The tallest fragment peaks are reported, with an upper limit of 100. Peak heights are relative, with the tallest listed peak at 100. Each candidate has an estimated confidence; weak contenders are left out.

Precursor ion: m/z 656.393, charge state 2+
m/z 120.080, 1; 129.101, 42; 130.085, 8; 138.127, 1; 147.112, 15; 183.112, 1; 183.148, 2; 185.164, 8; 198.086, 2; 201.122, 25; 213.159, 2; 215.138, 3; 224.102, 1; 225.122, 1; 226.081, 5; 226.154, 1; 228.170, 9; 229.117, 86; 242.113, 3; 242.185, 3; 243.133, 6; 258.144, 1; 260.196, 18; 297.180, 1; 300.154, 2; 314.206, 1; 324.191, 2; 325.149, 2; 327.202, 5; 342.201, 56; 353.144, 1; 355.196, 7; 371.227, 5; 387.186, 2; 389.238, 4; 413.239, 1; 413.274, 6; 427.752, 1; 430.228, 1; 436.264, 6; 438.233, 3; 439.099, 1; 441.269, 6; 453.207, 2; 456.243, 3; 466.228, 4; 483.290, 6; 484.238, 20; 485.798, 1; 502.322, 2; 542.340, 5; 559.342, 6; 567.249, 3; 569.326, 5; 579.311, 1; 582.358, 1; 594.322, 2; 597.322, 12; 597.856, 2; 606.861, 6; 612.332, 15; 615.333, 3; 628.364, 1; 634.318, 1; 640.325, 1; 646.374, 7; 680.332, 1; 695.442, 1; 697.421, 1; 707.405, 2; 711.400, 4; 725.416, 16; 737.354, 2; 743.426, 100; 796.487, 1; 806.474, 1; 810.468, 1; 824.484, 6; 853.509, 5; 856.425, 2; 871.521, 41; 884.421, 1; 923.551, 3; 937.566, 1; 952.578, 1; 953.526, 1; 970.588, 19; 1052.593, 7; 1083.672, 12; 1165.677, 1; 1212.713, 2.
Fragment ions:
- y1 +K, 147.112
- y2 +L, 260.196
- y3 +E, 389.238
- y4 +L, 502.322
- y5 +G, 559.342
- y6 +S, 646.374
- y7 +P, 743.426
- y8 +K, 871.521
- y8++, 436.264
- y9 +V, 970.588
- y9++, 485.798
- y10 +L, 1083.672
- y10++, 542.340
- y11 +E, 1212.713
- y11++, 606.861
- b2 +VE, 229.117
- b3 +L, 342.201
- b4 +V, 441.269
- b8, 810.468
- b9 +L, 923.551
- b10 +E, 1052.593
- b11 +L, 1165.677
- y1-H2O, 129.101
- y1-NH3, 130.085
- y2-H2O, 242.185
- y3-H2O, 371.227
- y6-H2O, 628.364
- y7-H2O, 725.416
- y8-H2O, 853.509
- y8-NH3++, 427.752
- y9-H2O, 952.578
- y11-H2O++, 597.856
- b3-H2O, 324.191
- a2, 201.122
- a3, 314.206
- a4, 413.274
- int. LV-CO, 185.164
- int. LV, 213.159
- int. EL-CO, 215.138
- int. PSG-H2O, 224.102
- int. EL-H2O, 225.122
- int. KP, 226.154
- int. VK, 228.170
- int. PSG, 242.113
- int. EL, 243.133
- int. SGL, 258.144
- int. GLE, 300.154
- int. PSGL, 355.196
- int. SGLE, 387.186
- int. GLEL, 413.239
- int. PSGLE, 484.238
- int. PSGLEL, 597.322
Ranked matches:
1. VELVKPSGLELK (99%)
Formula: C60H106N14O18
Theoretical neutral mass: 1310.7810 Da
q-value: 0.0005
Protein: Small ribosomal subunit protein uS5 (rpsE, A5FN04)
Protein positions: 7-18
Taxon: Flavobacterium johnsoniae
Observed mass: 1310.771 Da
Cleavage: one end was not made by the enzyme
Residues the ladder does not order: none

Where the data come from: The sample was obtained from Flavobacterium johnsoniae UW101. Sample conditions: strain: UW101; material: soluble fraction; extract: SDS-PAGE gel bands, trypsin digest. Proteolysis: trypsin. The measurements were made on Orbitrap Fusion Lumos.